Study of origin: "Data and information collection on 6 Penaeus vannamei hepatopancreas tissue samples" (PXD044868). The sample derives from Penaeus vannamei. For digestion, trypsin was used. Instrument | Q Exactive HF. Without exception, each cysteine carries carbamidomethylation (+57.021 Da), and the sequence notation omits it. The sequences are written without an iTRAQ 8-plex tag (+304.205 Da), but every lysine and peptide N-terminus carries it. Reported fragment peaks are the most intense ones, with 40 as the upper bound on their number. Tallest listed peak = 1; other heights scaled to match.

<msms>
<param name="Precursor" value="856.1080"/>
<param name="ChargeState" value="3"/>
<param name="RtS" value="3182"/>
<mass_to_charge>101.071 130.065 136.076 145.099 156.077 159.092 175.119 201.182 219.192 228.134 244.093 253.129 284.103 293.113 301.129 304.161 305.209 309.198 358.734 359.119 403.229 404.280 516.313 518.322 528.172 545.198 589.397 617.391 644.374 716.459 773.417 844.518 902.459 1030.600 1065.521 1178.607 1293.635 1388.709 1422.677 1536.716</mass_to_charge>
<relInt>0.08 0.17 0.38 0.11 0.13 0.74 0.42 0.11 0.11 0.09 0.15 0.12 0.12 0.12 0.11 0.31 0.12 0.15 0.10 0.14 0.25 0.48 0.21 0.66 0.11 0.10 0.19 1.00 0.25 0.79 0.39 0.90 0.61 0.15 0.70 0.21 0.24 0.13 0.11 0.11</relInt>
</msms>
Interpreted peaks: 175.119 (y1) | 304.161 (y2) | 403.229 (y3) | 516.313 (y4) | 644.374 (y5) | 773.417 (y6) | 902.459 (y7) | 1065.521 (y8) | 1178.607 (y9) | 1293.635 (y10) | 1422.677 (y11) | 1536.716 (y12) | 404.280 (b1) | 518.322 (b2) | 617.391 (b3) | 716.459 (b4) | 844.518 (b5) | 1030.600 (b6) | 1388.709 (b9) | 589.397 (a3) | 228.134 (internal VQ) | 244.093 (internal NE) | 293.113 (internal YE) | 301.129 (internal WN) | 359.119 (internal NED) | 545.198 (internal WNED) | 101.071 (Imm-Q) | 136.076 (Imm-Y) | 159.092 (Imm-W)
ID: VNVVQWNEDLYEEQLVER (99%)
PTMs: only the fixed ones
Molecular formula: C107[13C]7H176N29[15N]O37
Monoisotopic mass: 2565.3018 Da
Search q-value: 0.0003